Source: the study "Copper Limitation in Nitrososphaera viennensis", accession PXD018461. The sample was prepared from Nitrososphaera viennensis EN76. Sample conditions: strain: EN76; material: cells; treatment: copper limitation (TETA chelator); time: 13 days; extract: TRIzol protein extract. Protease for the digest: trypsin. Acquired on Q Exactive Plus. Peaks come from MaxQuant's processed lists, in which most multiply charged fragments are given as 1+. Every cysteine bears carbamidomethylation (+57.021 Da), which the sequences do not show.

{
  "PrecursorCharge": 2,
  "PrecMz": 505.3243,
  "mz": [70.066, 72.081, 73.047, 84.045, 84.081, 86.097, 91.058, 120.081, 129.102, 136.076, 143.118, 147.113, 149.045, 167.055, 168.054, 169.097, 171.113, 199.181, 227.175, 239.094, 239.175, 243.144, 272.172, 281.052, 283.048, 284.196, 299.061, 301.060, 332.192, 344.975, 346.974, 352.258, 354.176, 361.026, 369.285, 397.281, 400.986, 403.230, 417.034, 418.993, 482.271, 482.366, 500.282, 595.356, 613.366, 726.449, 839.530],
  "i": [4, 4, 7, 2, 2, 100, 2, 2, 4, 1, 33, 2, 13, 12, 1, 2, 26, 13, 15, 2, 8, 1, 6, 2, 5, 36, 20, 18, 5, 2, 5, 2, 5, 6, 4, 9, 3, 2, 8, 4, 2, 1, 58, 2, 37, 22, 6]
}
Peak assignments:
147.113 → y1
332.192 → y3
403.230 → y4
500.282 → y5
613.366 → y6
726.449 → y7
839.530 → y8
171.113 → b2
284.196 → b3
397.281 → b4
129.102 → y1-H2O
143.118 → a2
369.285 → a4
169.097 → PA internal
199.181 → LL-CO internal
227.175 → LL internal
354.176 → PAGQ internal
70.066 → Imm-P
84.045 → Imm-Q-NH3
84.081 → Imm-K-NH3
86.097 → Imm-L/I
Putative peptide: GLLLLPAGQK
Conf.: 99%
Mods: none | Elemental formula: C47H84N12O12 | Theoretical neutral mass: 1008.6332 Da | Mass error: +0.9 ppm | Explained intensity: 74% | Backbone bonds with an ion: 7 of 9 | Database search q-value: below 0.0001 | Protein match: Acetylornithine aminotransferase (argD2, A0A060HFM6) | Protein positions: 376-385 | Taxon: Nitrososphaera viennensis | Order taken from the database: G1-L2, G8-Q9